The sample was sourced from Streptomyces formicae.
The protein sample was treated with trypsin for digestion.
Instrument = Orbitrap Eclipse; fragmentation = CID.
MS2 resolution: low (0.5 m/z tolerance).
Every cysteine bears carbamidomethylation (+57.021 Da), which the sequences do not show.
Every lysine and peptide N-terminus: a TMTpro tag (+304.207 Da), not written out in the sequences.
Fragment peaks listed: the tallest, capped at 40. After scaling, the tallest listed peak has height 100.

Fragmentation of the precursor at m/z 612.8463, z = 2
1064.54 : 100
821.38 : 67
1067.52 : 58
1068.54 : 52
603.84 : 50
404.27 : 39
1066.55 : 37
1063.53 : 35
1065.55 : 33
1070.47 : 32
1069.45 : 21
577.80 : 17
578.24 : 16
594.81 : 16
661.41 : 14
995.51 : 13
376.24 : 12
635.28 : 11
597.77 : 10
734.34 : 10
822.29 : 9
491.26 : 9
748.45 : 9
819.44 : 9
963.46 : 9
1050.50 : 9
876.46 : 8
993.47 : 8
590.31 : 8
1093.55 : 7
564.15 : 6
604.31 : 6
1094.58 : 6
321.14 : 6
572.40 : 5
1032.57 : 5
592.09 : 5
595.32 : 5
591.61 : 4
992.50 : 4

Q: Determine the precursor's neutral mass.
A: The value is 1223.678 Da, the product of (m/z − 1.00728) and 2.

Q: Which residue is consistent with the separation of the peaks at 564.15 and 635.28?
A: The spacing of 71.13 matches alanine (A), whose residue mass is 71.04.

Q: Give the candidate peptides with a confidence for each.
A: VSVASAGSSR, 0.99

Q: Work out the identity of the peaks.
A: 821.38 = y9, 603.84 = p-H2O++, 404.27 = b1, 661.41 = b4, 376.24 = a1, 635.28 = y7, 734.34 = y8, 822.29 = y9 isotope, 491.26 = b2, 748.45 = b5, 819.44 = b6, 963.46 = b8, 1050.50 = b9, 876.46 = b7, 590.31 = b3, 564.15 = y6, 572.40 = b3-H2O, 1032.57 = b9-H2O

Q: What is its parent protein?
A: Bifunctional uridylyltransferase/uridylyl-removing enzyme (glnD, A0A291QGY9), residues 742 to 751.

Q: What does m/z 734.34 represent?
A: The peak at m/z 734.34 is the ion y8, which here means the last 8 residues (VASAGSSR), charge 1+.

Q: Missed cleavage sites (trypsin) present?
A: No missed sites.